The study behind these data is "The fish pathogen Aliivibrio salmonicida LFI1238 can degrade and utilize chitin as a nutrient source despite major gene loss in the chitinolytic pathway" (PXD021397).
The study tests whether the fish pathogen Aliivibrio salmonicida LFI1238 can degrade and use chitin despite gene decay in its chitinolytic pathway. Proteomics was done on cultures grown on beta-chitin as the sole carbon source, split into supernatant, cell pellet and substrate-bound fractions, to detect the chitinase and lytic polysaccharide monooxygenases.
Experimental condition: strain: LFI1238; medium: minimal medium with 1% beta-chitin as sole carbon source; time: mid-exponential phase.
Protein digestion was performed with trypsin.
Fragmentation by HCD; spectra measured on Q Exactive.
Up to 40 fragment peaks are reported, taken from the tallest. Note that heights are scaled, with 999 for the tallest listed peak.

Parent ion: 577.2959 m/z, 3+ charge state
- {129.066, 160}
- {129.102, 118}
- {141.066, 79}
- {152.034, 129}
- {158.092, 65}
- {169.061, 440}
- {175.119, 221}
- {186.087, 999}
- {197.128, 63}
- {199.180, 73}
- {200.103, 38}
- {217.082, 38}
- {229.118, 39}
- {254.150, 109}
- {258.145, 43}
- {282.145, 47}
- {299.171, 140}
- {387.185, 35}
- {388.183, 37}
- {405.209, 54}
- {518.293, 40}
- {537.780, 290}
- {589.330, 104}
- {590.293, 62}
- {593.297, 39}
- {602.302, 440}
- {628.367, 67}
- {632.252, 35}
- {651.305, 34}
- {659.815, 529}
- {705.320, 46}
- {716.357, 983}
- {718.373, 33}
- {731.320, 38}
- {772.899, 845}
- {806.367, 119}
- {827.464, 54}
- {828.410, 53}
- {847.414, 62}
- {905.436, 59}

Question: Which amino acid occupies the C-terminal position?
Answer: Arginine, symbol R.

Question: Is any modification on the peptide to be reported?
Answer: Negative.

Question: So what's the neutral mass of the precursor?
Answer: The value is 1728.866 Da, the product of (m/z − 1.00728) and 3.

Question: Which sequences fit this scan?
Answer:
1) GQILDEAREEALTER [0.99]

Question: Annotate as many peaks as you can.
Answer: 175.119 y1; 405.209 y3; 518.293 y4; 589.330 y5; 718.373 y6; 847.414 y7; 537.780 y9++; 602.302 y10++; 659.815 y11++; 716.357 y12++; 772.899 y13++; 186.087 b2; 299.171 b3; 388.183 y3-NH3; 593.297 y10-H2O++; 651.305 y11-NH3++; 828.410 y14-NH3++; 169.061 b2-NH3; 282.145 b3-NH3; 158.092 a2; 229.118 int LD

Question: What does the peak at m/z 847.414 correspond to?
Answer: The peak at m/z 847.414 belongs to y7, i.e. the last 7 residues (EEALTER), charge 1+.

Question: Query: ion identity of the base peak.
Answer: Peak at m/z 186.087, assigned b2: the first 2 residues (GQ), charge 1+.